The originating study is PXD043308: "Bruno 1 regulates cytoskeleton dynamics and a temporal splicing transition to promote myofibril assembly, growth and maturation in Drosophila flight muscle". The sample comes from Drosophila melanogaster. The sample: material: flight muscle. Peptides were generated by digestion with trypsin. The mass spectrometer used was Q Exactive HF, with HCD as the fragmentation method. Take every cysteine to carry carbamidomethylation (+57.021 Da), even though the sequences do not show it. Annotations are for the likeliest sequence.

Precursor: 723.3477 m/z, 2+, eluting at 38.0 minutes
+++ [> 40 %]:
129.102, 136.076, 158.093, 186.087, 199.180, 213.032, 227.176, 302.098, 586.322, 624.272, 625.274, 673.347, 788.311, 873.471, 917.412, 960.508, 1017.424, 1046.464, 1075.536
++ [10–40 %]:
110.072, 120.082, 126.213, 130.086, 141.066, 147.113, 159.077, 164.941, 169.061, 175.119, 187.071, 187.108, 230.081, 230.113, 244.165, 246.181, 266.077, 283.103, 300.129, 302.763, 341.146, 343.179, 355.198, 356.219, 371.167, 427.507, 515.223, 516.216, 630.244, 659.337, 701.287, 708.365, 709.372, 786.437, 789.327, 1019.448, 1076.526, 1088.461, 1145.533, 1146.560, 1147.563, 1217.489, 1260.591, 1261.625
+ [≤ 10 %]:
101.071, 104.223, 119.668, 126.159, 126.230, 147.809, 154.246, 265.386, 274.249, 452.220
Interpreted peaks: 186.087 = b2, 586.322 = y5, 673.347 = y6, 960.508 = y9, 158.093 = a2, 1075.536 = y10, 873.471 = y8, 129.102 = y1-H2O, 786.437 = y7, 147.113 = y1, 1260.591 = y12, 1147.563 = y11+i, 130.086 = y1-NH3, 300.129 = b3, 1146.560 = y11, 341.146 = internal PDQ, 169.061 = b2-NH3, 371.167 = b4, 283.103 = b3-NH3, 246.181 = y2, 101.071 = immonium Q
Hits: {"NANADSSLSPDQVK": "99%"}
Modifications: none; Formula: C58H96N18O25; Backbone bonds with an ion: 10 of 13; Measured neutral mass: 1444.681 Da; Stretches of unproven order: N1-A2, P10-Q12